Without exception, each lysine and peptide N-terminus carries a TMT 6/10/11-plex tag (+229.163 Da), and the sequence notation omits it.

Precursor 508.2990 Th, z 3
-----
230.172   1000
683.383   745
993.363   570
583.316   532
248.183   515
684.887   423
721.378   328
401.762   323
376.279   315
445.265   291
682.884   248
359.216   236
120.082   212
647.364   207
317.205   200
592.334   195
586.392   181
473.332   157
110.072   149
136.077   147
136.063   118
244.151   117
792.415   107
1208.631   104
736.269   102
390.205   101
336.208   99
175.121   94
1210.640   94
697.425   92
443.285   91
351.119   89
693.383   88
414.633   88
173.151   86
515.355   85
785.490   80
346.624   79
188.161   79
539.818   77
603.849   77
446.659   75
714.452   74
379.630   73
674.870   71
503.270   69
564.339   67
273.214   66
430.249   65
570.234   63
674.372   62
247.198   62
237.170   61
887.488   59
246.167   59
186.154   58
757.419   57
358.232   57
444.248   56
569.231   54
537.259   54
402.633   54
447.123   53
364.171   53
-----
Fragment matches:
  376.279 y1
  401.762 y5²⁺
  539.818 y7²⁺
  603.849 y8²⁺
  317.205 b1
  445.265 b2
  592.334 b3
  721.378 b4
  792.415 b5
  515.355 y2-NH3
  586.392 y3-NH3
  714.452 y4-NH3
  785.490 y5-NH3
  564.339 a3
  693.383 a4
  120.082 Imm-F
  230.172 intact tag
Best candidate: SQFEAQARK
Chance of being right: 99%
Mods: only the fixed ones | Calculated monoisotopic mass: 1521.8669 Da | Backbone bonds with an ion: 6 of 8 | Measured neutral mass: 1521.875 Da | Cleavage: one end was not made by the enzyme

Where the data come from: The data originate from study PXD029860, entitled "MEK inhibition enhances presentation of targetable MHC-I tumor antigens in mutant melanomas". Sampled organism(s): Homo sapiens. The study asks how MEK inhibition changes the repertoire of MHC-I-presented peptides in NRAS or BRAF mutant melanoma cell lines. Quantitative immunopeptidomics, with ubiquitination and protein expression profiling, compared MEK inhibitor-treated cells with controls to find upregulated tumor antigens that can then be targeted with pMHC-specific T cell engagers and antibody drug conjugates. Recorded for this sample: strain: SK-MEL-28; material: melanoma cells. Digested with trypsin. Tandem mass spectra were obtained on Orbitrap Exploris 480 by means of HCD fragmentation.